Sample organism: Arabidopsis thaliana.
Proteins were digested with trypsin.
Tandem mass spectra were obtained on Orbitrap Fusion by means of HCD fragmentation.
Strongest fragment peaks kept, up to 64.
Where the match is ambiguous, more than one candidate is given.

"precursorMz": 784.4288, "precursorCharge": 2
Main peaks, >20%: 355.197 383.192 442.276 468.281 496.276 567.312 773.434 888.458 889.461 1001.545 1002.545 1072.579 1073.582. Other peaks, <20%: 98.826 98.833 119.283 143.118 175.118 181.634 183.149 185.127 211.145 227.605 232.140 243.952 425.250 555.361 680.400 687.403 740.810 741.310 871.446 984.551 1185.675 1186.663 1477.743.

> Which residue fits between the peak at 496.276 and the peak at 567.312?
Gap 71.036: alanine (A), residue mass 71.037.

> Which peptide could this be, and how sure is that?
[Gln->pyro-Glu]-QTGLIAIDSMIPIGR (0.99)

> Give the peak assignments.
[(175.118, "y1+"), (183.149, "internal IP-CO"), (185.127, "internal IA"), (211.145, "internal IP"), (232.140, "y2+"), (355.197, "a4+"), (383.192, "b4+"), (425.250, "y4-NH3+"), (442.276, "y4+"), (468.281, "a5+"), (496.276, "b5+"), (555.361, "y5+"), (567.312, "b6+"), (680.400, "b7+"), (773.434, "y7+"), (888.458, "y8+"), (1001.545, "y9+"), (1072.579, "y10+"), (1185.675, "y11+")]

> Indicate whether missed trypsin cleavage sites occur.
Count: 0.

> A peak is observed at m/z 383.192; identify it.
m/z 383.192 represents b4+, namely the first 4 residues (QTGL), charge 1+.

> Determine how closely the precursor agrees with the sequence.
From the calculated m/z, 784.4293, an error of -0.6 ppm follows.